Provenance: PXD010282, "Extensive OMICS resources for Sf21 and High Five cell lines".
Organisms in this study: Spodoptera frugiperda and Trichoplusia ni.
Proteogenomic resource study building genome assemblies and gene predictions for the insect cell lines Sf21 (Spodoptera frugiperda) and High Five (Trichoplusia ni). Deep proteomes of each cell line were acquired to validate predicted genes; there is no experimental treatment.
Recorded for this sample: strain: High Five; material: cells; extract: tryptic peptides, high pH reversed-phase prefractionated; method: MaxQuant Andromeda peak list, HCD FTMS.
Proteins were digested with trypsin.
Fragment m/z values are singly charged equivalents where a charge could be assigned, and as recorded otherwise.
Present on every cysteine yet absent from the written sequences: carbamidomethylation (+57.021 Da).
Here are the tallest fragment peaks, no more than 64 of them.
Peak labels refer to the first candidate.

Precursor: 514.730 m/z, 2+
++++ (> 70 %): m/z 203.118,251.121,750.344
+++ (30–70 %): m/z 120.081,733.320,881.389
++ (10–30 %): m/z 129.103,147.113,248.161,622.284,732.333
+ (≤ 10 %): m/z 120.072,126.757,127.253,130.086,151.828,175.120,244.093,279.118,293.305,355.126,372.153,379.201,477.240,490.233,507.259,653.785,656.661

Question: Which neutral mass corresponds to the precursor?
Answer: Multiplying (m/z − 1.00728) by 2 gives a neutral mass of 1027.445 Da.

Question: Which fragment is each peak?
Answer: 147.11 -> y1+ +K, 248.16 -> y2+ +T, 379.20 -> y3+ +M, 507.26 -> y4+ +Q, 622.28 -> y5+ +D, 750.34 -> y6+ +Q, 881.39 -> y7+ +M, 279.12 -> b2+ +FM, 129.10 -> y1-H2O+, 130.09 -> y1-NH3+, 490.23 -> y4-NH3+, 732.33 -> y6-H2O+, 733.32 -> y6-NH3+, 251.12 -> a2+, 244.09 -> int. QD, 372.15 -> int. QDQ, 120.08 -> immonium F

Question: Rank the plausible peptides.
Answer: FMQDQMTK [99%]

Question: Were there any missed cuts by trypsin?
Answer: No missed cleavages.

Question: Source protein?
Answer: Ribulose-phosphate 3-epimerase (LOC113500441, A0A7E5W8R5, Trichoplusia ni), residues 153 to 160.

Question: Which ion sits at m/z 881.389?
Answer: The ion y7+ accounts for m/z 881.389: the last 7 residues (MQDQMTK), charge 1+.

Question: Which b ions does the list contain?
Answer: b2.